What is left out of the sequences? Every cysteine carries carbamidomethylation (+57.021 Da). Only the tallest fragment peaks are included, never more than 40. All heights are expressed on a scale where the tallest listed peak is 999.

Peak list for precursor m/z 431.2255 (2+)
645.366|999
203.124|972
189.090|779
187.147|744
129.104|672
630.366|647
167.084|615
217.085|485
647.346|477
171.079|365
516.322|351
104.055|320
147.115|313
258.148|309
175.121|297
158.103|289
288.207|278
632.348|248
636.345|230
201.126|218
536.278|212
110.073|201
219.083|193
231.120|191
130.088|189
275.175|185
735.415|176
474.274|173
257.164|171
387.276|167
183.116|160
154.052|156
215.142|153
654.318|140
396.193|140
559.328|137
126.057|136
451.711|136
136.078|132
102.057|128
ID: SEEEVLR (confidence 98%)
Modifications: none
Chemical formula: C35H60N10O15
Calculated mass: 860.4240 Da
Explained intensity: 27%
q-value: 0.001
Taxon: Carnobacterium maltaromaticum
Neutral mass: 860.436 Da
Peak annotations: 102.057 immonium E | 175.121 y1 | 189.090 a2 | 217.085 b2 | 288.207 y2 | 387.276 y3 | 516.322 y4 | 645.366 y5

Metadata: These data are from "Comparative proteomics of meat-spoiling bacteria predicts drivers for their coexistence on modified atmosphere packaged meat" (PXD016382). The sample: material: bacterial cells; medium: meat simulation medium; time: exponential growth phase. Proteins were cut into peptides with trypsin. Which instrument and fragmentation? Q Exactive HF-X and HCD.